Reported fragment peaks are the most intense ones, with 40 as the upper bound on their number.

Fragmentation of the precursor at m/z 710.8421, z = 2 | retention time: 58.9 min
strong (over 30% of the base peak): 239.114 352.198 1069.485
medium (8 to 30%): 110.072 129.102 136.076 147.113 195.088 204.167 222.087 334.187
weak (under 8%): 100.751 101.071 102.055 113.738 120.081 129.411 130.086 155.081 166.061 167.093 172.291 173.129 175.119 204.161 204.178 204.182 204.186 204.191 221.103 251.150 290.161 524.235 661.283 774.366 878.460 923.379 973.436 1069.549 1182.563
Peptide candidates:
* THLPGYVEDFDK - highly likely, 90%
Mods: none; Chemical formula: C65H93N15O21; Monoisotopic mass: 1419.6670 Da; Measured neutral mass: 1419.670 Da; Order not fixed by the main ion series: T1-H2, P4-E8, D9-D11
Identified fragments:
102.055 → Imm-E
110.072 → Imm-H
120.081 → Imm-F
129.102 → y1-H2O+
130.086 → y1-NH3+
136.076 → Imm-Y
147.113 → y1+
155.081 → internal PG
221.103 → b2-H2O+
239.114 → b2+
251.150 → internal HL
334.187 → b3-H2O+
352.198 → b3+
524.235 → y4+
661.283 → internal PGYVED
1069.485 → y9+
1182.563 → y10+

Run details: The proteins had been digested by trypsin. Measurements were performed with Q Exactive as the instrument.